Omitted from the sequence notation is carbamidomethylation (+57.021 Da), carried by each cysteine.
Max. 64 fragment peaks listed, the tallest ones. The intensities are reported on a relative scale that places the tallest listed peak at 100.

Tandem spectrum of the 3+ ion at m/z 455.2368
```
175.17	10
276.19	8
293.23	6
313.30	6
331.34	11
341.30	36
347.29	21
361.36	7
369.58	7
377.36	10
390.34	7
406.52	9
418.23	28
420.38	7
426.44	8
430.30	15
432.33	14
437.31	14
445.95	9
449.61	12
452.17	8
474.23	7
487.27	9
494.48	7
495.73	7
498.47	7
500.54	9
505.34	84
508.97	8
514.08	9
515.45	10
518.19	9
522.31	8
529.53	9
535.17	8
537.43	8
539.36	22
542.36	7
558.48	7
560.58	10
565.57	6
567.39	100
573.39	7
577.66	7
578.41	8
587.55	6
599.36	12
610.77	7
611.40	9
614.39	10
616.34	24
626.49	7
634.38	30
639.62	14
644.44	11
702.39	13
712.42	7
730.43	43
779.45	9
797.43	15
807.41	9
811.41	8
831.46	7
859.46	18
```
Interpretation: RLAPEYESAATR, 0.99
Modified residues: none | Error: -0.4 ppm | Matched intensity: 55% | Cleavages seen: 8 of 11 | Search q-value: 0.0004 | Protein: Protein disulfide-isomerase (PDIA3, A0A6J0TDZ9) | Position in protein: 206-217 | Organism: Pogona vitticeps | Neutral mass: 1362.689 Da
Peak annotations: y(1) (175.17) | y(2) (276.19) | a(3) (313.30) | b(3) (341.30) | y(3) (347.29) | y(4) (418.23) | b(4)-H2O (420.38) | b(7)^2+ (430.30) | parent-H2O^3+ (449.61) | y(5)-H2O (487.27) | b(9)-H2O^2+ (500.54) | y(5) (505.34) | b(5) (567.39) | y(6)-H2O (616.34) | y(6) (634.38) | b(6)-H2O (712.42) | b(6) (730.43) | y(7)-H2O (779.45) | y(7) (797.43) | b(7) (859.46)

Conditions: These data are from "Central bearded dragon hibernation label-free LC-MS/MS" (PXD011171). Taxon: Pogona vitticeps. Proteolysis was carried out with trypsin. Mass spectrometer used: Orbitrap Fusion Lumos. Low-resolution MS/MS; allow 0.5 m/z on fragment masses.